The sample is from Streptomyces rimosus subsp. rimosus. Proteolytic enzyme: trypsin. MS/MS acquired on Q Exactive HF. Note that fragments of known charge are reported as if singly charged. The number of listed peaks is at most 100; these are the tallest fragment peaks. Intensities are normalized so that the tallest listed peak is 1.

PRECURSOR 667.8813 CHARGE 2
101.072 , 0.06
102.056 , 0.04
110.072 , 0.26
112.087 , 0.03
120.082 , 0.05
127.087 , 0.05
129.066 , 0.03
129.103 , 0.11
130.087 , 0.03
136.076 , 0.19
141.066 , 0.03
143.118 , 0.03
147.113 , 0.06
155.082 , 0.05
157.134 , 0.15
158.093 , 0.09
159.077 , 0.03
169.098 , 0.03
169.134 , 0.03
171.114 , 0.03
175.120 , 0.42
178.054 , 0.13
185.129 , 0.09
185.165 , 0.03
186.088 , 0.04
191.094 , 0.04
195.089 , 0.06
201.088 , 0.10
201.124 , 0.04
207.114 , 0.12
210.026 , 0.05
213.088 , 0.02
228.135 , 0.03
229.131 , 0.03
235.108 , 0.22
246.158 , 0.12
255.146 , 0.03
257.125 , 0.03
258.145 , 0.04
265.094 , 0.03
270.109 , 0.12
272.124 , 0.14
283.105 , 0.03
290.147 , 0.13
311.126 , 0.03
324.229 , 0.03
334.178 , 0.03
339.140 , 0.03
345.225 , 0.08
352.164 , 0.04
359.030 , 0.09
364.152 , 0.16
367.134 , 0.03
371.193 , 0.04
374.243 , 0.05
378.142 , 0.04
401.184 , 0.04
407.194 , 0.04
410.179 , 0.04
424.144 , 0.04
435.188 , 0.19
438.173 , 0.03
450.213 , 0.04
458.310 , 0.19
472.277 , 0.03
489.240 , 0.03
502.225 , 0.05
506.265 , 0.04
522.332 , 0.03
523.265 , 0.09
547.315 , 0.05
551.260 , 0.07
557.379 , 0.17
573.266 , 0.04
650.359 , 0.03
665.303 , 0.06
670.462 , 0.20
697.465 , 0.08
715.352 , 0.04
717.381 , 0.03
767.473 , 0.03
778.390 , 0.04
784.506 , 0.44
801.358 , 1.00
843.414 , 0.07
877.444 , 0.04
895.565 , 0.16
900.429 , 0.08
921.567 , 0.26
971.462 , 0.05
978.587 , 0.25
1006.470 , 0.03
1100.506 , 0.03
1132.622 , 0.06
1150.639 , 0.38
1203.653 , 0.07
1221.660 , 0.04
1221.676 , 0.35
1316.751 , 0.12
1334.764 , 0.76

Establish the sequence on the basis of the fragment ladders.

Precursor record: m/z 667.8813 | charge 2+ | neutral mass 1333.748 Da.

In the y series, reading runs from the C-terminus and begins at water plus a proton (19.018):
y1 175.120: +156.102 = R
y2 246.158: +71.038 = A
y3 345.225: +99.067 = V
y4 458.310: +113.085 = L/I
y5 557.379: +99.069 = V
y6 670.462: +113.083 = L/I
y7 784.506: +114.044 = N
y8 921.567: +137.061 = H
y9 978.587: +57.020 = G
y11 1150.639: +172.052 = a mass that would fit D + G
y12 1221.676: +71.037 = A
Remaining mass between the last y ion and MH+: 113.08 = L/I

b series, N-terminal end first, starting from the mass of a proton (1.007):
b2 185.129: +184.122 = a mass that would fit A + L/I
b? 551.260: +366.131 = a gap, left open
b? 665.303: +114.043 = N
b? 778.390: +113.087 = L/I

Partial sequence: LA[172.052]GHNLVLVAR. L = Leu or Ile.

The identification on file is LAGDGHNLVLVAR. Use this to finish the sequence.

172.052 = GD (calculated 172.048)
Whole peptide: calculated 1333.747 Da, measured 1333.748.

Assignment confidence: 99%
Explained peaks: immonium H = 110.072, immonium R-NH3 = 112.087, a2 = 157.134, y1-NH3 = 158.093, y1 = 175.120, b2 = 185.129, y2-NH3 = 229.131, y2 = 246.158, y3 = 345.225, y4 = 458.310, a6 = 523.265, y10²⁺ = 547.315, b6 = 551.260, y5 = 557.379, b7 = 665.303, y6 = 670.462, b8 = 778.390, y7 = 784.506, y8 = 921.567, y9 = 978.587, y11-H2O = 1132.622, y11 = 1150.639, y12-H2O = 1203.653, y12 = 1221.676, prec = 1334.764